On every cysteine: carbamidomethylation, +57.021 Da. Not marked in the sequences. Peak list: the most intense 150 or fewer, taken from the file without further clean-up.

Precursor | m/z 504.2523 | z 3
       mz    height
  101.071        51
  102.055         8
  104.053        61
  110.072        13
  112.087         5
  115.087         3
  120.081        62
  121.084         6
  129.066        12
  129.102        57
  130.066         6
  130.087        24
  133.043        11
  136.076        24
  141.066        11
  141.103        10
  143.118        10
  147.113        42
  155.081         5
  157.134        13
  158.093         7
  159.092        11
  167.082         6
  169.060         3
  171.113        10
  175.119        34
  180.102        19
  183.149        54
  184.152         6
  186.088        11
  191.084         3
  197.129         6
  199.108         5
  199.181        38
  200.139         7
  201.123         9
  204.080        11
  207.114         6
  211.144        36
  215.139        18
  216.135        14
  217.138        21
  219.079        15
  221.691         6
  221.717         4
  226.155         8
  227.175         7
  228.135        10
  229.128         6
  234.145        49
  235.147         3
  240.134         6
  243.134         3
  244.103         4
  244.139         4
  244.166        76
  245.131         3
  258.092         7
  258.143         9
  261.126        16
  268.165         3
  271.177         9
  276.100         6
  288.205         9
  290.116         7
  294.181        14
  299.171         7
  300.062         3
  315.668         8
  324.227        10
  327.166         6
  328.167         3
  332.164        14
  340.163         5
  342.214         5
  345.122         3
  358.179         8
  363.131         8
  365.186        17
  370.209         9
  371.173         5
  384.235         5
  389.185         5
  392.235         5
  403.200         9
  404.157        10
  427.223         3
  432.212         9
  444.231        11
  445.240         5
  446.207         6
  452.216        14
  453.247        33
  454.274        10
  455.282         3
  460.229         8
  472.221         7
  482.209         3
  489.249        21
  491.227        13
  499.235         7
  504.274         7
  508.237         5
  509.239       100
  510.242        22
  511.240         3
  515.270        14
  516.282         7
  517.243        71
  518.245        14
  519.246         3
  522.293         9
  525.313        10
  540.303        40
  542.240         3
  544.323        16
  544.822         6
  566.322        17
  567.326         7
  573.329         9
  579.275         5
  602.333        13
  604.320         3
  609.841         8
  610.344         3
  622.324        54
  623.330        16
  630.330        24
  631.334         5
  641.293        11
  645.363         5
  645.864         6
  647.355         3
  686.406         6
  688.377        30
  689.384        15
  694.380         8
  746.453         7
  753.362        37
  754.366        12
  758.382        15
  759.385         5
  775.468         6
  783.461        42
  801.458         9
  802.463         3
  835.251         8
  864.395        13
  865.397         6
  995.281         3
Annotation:
509.239,y5
517.243,b6
104.053,M immonium
129.102,y1-H2O
622.324,y6
101.071,Q immonium
234.145,y2
147.113,y1
753.362,y7
453.247,b6-CH4SO
130.087,y1-NH3
630.330,b7
510.242,y5 13C
489.249,y9-NH3^2
365.186,y3
623.330,y6 13C
261.126,b2
758.382,b8
216.135,y2-H2O
332.164,b3
518.245,b6 13C
452.216,y4
864.395,y8-NH3
602.333,a7
491.227,y5-H2O
754.366,y7 13C
186.088,internal-AGG
228.135,internal-GGL
258.143,internal-IGS
432.212,y8-H2O^2
403.200,b4
460.229,b5
363.131,internal-GSMS
299.171,internal-GLQ
258.092,internal-GSM-H2O
499.235,b6-H2O
290.116,internal-M[Oxidation]AA
197.129,b2-CH4SO
276.100,internal-GSM
865.397,y8-NH3 13C
240.134,internal-IGS-H2O
759.385,b8 13C
631.334,b7 13C
389.185,internal-MIGS
604.320,y6-H2O
511.240,y5 13C2
268.165,b3-CH4SO
519.246,b6 13C2
235.147,y2 13C
Hits:
1) IM[Oxidation]AAGGLQMIGSMSK - very strong
Modifications: oxidation on M2 | Molecular formula: C62H111N17O20S3 | Mass error: -0.2 ppm | Share of listed intensity explained: 46% | Backbone bonds with an ion: 13 of 14 | Residues the ladder does not order: I1-M2

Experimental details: This sample is of Homo sapiens origin. enzyme=trypsin. The spectra were recorded with HCD fragmentation.